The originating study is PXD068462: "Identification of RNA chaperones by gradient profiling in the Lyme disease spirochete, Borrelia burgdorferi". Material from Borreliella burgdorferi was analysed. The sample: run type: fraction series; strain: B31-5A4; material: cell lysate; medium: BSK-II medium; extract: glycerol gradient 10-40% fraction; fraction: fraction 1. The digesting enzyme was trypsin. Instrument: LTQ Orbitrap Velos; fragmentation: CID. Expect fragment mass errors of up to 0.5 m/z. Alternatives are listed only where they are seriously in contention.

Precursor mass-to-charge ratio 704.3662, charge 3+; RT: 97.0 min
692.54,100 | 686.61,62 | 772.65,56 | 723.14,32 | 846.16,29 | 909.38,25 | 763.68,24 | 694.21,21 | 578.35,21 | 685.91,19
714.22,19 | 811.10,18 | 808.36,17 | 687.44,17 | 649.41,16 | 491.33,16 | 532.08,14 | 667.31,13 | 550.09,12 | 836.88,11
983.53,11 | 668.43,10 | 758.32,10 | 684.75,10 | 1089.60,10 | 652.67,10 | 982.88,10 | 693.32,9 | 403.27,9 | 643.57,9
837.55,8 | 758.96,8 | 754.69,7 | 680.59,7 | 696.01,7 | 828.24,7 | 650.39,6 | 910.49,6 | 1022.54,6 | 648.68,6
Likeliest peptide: EFGSFVPILVLTTESEQSK
Confidence in the match: 90%
Modifications: none
Molecular formula: C96H151N21O32
Monoisotopic mass: 2110.0834 Da
Precursor error: -3.1 ppm
Explained intensity: 38%
Backbone bonds with an ion: 8 of 18
Taxon: Borreliella burgdorferi
Precursor neutral mass: 2110.077 Da
Residues the ladder does not order: E1-S4, P7-V10, T13-E14, E16-K19
Assignments:
692.54,100 (n/a) | 686.61,62 (n/a) | 772.65,56 (y14^2) | 723.14,32 (y13^2) | 846.16,29 (y15^2) | 909.38,25 (y8) | 763.68,24 (n/a) | 694.21,21 (n/a) | 578.35,21 (y5) | 685.91,19 (n/a)
714.22,19 (n/a) | 811.10,18 (b15^2) | 808.36,17 (y7) | 687.44,17 (n/a) | 649.41,16 (n/a) | 491.33,16 (y4) | 532.08,14 (n/a) | 667.31,13 (b6) | 550.09,12 (n/a) | 836.88,11 (n/a)
983.53,11 (n/a) | 668.43,10 (n/a) | 758.32,10 (n/a) | 684.75,10 (n/a) | 1089.60,10 (b10) | 652.67,10 (b12^2) | 982.88,10 (n/a) | 693.32,9 (n/a) | 403.27,9 (n/a) | 643.57,9 (b12-H2O^2)
837.55,8 (n/a) | 758.96,8 (n/a) | 754.69,7 (n/a) | 680.59,7 (n/a) | 696.01,7 (n/a) | 828.24,7 (n/a) | 650.39,6 (n/a) | 910.49,6 (y8 13C) | 1022.54,6 (y9) | 648.68,6 (n/a)